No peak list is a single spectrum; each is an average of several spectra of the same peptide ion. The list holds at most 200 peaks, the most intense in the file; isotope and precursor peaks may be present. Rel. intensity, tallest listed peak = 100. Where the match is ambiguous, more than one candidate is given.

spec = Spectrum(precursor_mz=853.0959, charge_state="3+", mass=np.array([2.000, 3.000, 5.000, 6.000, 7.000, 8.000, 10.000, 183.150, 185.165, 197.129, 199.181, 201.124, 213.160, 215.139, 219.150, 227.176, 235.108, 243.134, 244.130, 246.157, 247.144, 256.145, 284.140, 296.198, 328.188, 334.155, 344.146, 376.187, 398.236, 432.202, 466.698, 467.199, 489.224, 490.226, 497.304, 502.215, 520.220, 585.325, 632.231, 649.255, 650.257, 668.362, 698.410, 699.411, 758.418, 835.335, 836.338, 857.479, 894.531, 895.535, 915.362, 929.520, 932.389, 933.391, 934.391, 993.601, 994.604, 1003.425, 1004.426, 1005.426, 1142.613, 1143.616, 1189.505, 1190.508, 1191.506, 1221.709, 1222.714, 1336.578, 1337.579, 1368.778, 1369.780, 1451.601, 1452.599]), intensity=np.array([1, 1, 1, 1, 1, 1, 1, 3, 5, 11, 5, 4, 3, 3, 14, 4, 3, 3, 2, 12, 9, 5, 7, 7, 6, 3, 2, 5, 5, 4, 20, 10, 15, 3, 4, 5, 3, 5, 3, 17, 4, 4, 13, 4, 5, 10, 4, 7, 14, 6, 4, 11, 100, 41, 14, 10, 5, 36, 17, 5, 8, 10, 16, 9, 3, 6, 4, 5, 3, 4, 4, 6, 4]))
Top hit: LLKDDLPVVIDFWAPWC(cam)GPC(cam)R - 99%
Monoisotopic mass: 2556.2658 Da
Intensity explained: 84%
Protein: Thioredoxin 2 (trxC, P0AGG4)
Protein positions: 48-68
Taxon: Escherichia coli
Order taken from the database: K3-D5, P19-R21
Peak annotations: 432.202 y3; 489.224 y4; 649.255 y5; 835.335 y6; 932.389 y7; 466.698 y7²⁺; 1003.425 y8; 502.215 y8²⁺; 1189.505 y9; 1336.578 y10; 1451.601 y11; 227.176 b2; 585.325 b5; 698.410 b6; 398.236 b7²⁺; 894.531 b8; 993.601 b9; 497.304 b9²⁺; 1221.709 b11; 1368.778 b12; 632.231 y5-NH3; 915.362 y7-NH3; 199.181 a2; 185.165 internal-VI-CO; 197.129 internal-PV; 213.160 internal-VI; 244.130 internal-KD; 256.145 internal-PW-CO; 284.140 internal-PW; 296.198 internal-PVV; 328.188 internal-VID; 334.155 internal-FW; 344.146 internal-DDL; 376.187 internal-IDF; 520.220 internal-DFWA; 467.199 y7²⁺ isotope; 490.226 y4 isotope; 650.257 y5 isotope; 699.411 b6 isotope; 836.338 y6 isotope; 895.535 b8 isotope; 933.391 y7 isotope; 934.391 y7 2nd isotope; 994.604 b9 isotope; 1004.426 y8 isotope; 1005.426 y8 2nd isotope; 1190.508 y9 isotope; 1191.506 y9 2nd isotope; 1222.714 b11 isotope; 1337.579 y10 isotope; 1369.780 b12 isotope; 1452.599 y11 isotope

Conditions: The sample was sourced from Escherichia coli. Fragmentation was carried out by HCD.